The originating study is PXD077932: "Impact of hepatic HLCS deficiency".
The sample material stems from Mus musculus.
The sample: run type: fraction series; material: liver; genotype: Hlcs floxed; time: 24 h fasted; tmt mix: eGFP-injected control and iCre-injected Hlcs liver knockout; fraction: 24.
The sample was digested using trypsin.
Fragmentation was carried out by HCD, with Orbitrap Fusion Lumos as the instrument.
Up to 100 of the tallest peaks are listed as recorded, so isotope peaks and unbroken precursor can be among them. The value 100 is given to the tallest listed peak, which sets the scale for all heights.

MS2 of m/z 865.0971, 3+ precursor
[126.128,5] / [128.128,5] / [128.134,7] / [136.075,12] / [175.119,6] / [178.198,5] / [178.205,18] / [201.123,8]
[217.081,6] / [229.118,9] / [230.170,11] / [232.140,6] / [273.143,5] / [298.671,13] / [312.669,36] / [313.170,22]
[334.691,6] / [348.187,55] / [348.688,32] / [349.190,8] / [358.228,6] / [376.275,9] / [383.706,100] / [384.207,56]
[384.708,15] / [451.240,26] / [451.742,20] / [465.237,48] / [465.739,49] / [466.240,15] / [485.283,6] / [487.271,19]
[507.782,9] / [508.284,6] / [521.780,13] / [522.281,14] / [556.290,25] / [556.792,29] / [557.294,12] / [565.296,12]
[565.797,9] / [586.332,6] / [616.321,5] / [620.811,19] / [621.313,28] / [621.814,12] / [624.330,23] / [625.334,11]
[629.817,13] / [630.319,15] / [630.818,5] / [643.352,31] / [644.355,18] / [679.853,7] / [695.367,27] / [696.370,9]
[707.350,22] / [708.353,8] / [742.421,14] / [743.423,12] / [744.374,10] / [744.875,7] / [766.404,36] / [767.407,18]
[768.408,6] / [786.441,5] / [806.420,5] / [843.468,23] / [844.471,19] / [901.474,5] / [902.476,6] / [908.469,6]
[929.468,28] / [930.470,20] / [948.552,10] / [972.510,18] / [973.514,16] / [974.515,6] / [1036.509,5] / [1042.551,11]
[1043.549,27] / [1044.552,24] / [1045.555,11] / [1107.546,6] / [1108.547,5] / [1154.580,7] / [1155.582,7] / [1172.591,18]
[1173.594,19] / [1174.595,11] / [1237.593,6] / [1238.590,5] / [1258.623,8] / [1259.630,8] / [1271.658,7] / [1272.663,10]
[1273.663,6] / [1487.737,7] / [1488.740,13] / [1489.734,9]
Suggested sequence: (tmt)-QEHAAYISEVEAETVGTGIM(ox)GR (near certain)
Formula: C107[13C]4H178N29[15N]O39S
Calculated monoisotopic mass: 2592.2693 Da
Error: +0.1 ppm
Protein's organism: Mus musculus
Explained peaks:
  383.71 b5^2+
  384.21 b5^2+ isotope
  348.19 b4^2+
  465.74 b6^2+ isotope
  465.24 b6^2+
  766.40 b5
  312.67 b3^2+
  348.69 b4^2+ isotope
  643.35 y7-CH4SO
  556.79 b8-H2O^2+ isotope
  621.31 b9-H2O^2+ isotope
  929.47 b6
  1043.55 y11-CH4SO
  695.37 b4
  556.29 b8-H2O^2+
  1044.55 y11-CH4SO isotope
  624.33 b3
  843.47 y9-CH4SO
  313.17 b3^2+ isotope
  707.35 y7
  930.47 b6 isotope
  620.81 b9-H2O^2+
  1173.59 y12-CH4SO isotope
  844.47 y9-CH4SO isotope
  487.27 b2
  1172.59 y12-CH4SO
  644.36 y7-CH4SO isotope
  972.51 y10-CH4SO
  767.41 b5 isotope
  973.51 y10-CH4SO isotope
  384.71 b5^2+ 2nd isotope
  466.24 b6^2+ 2nd isotope
  630.32 b9^2+ isotope
  742.42 y8-CH4SO
  522.28 b7^2+ isotope
  521.78 b7^2+
  629.82 b9^2+
  621.81 b9-H2O^2+ 2nd isotope
  136.08 immonium Y
  557.29 b8-H2O^2+ 2nd isotope
  743.42 y8-CH4SO isotope
  565.30 b8^2+
  625.33 b3 isotope
  1042.55 b7
  230.17 whole tag
  1174.60 y12-CH4SO 2nd isotope
  1045.56 y11-CH4SO 2nd isotope
  1272.66 y13-CH4SO isotope
  696.37 b4 isotope
  565.80 b8^2+ isotope
  229.12 internal-EV
  708.35 y7 isotope
  1258.62 b9
  201.12 internal-IS
  1259.63 b9 isotope
  349.19 b4^2+ 2nd isotope
  128.13 tag reporter
  1271.66 y13-CH4SO
  1487.74 y15-CH4SO
  974.52 y10-CH4SO 2nd isotope
  232.14 y2
  768.41 b5 2nd isotope
  217.08 internal-SE
  586.33 y6-CH4SO
  1107.55 y11
  1273.66 y13-CH4SO 2nd isotope
  358.23 b1
  485.28 y5-CH4SO
  902.48 a6 isotope
  175.12 y1
  1036.51 y10
  901.47 a6
  630.82 b9^2+ 2nd isotope
  128.13 tag reporter
  126.13 tag reporter
  1108.55 y11 isotope
  806.42 y8